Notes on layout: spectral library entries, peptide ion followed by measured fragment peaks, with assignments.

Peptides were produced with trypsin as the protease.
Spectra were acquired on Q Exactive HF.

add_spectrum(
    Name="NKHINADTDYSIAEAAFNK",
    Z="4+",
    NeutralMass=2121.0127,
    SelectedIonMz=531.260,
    MZ=np.array([102.06, 104.02, 110.07, 120.08, 126.05, 129.10, 130.09, 135.05, 136.08, 143.12, 147.11, 157.03, 160.04, 173.09, 173.13, 174.06, 175.12, 189.07, 192.07, 201.09, 201.12, 204.07, 220.05, 224.04, 226.12, 234.08, 234.94, 236.04, 244.13, 260.11, 261.16, 262.06, 265.07, 272.12, 275.11, 278.97, 279.08, 279.97, 291.08, 293.55, 294.03, 297.09, 305.99, 307.08, 309.09, 323.05, 341.06, 380.13, 408.22, 412.10, 479.26, 505.24, 550.30, 586.77, 621.28, 630.28, 679.34, 750.38, 801.43, 802.46, 835.48, 845.46, 931.51, 1009.47]),
    I=np.array([1, 3, 3, 4, 3, 8, 2, 2, 10, 1, 4, 1, 4, 1, 1, 4, 3, 6, 100, 2, 2, 6, 1, 13, 2, 2, 4, 5, 1, 1, 3, 3, 3, 2, 2, 1, 7, 3, 3, 1, 3, 2, 5, 1, 3, 2, 10, 7, 2, 7, 2, 4, 4, 1, 2, 2, 3, 4, 1, 1, 2, 1, 1, 1]),
    assignment=["imm(E)", "", "imm(H)", "imm(F)", "", "y1-H2O", "y1-NH3", "", "imm(Y)", "", "y1", "", "", "", "", "", "", "", "", "", "", "", "", "", "b2-NH3", "", "", "", "y2-NH3", "", "y2", "", "", "", "", "", "", "", "", "", "", "", "", "", "", "", "", "", "y3", "", "y4", "b9²⁺", "y5", "b10²⁺", "b11-H2O²⁺", "b11²⁺", "y6", "y7", "", "", "", "", "", "b9"]
)
Confidence: near certain, 99%